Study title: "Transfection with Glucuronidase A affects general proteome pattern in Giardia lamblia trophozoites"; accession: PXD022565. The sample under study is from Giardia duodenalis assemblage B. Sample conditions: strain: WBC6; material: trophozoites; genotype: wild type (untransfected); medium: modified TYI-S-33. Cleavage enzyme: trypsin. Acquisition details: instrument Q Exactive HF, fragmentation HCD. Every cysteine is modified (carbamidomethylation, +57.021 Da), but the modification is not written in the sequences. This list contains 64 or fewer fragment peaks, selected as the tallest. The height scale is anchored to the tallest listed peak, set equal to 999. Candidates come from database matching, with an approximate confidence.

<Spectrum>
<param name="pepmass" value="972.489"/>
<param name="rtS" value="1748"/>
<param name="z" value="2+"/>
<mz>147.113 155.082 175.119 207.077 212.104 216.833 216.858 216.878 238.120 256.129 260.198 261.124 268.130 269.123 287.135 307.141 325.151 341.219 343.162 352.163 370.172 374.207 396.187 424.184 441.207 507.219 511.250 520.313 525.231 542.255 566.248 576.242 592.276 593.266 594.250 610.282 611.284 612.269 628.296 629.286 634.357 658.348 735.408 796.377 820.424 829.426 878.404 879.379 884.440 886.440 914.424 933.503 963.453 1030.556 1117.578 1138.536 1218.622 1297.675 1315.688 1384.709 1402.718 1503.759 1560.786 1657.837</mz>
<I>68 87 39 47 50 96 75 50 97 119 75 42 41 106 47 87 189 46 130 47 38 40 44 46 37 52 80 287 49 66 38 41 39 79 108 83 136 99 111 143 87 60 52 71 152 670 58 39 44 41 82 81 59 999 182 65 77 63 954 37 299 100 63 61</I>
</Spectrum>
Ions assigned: [(147.113, "y1 +K"), (260.198, "y2 +L"), (520.313, "y4 +PY"), (634.357, "y5 +N"), (735.408, "y6 +T"), (933.503, "y8 +PT"), (1030.556, "y9 +P"), (1117.578, "y10 +S"), (1218.622, "y11 +T"), (1315.688, "y12 +P"), (658.348, "y12^2"), (1402.718, "y13 +S"), (1503.759, "y14 +T"), (1560.786, "y15 +G"), (1657.837, "y16 +P"), (829.426, "y16^2"), (886.440, "y17^2 +N"), (287.135, "b3 +ATN"), (441.207, "b5 +PG"), (542.255, "b6 +T"), (629.286, "b7 +S"), (914.424, "b10 +PTS"), (1297.675, "y12-H2O"), (1384.709, "y13-H2O"), (820.424, "y16-H2O^2"), (155.082, "b2-H2O"), (269.123, "b3-H2O"), (424.184, "b5-NH3"), (525.231, "b6-NH3"), (611.284, "b7-H2O"), (612.269, "b7-NH3"), (212.104, "int(NP)"), (238.120, "int(PGT-H2O)"), (256.129, "int(PGT)"), (261.124, "int(PY)"), (343.162, "int(PGTS)"), (370.172, "int(TNPG)"), (374.207, "int(PYL)"), (511.250, "int(PPTTN)")]
Best hit: ATNPGTSPTSPPTTNPYLK
Reliability: near certain, 99%
Chemical formula: C85H134N22O30; Explained intensity: 78%; Cleavages seen: 15 of 18; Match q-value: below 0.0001; Order not shown by the fragments: A1-T2, P12-T13, P16-Y17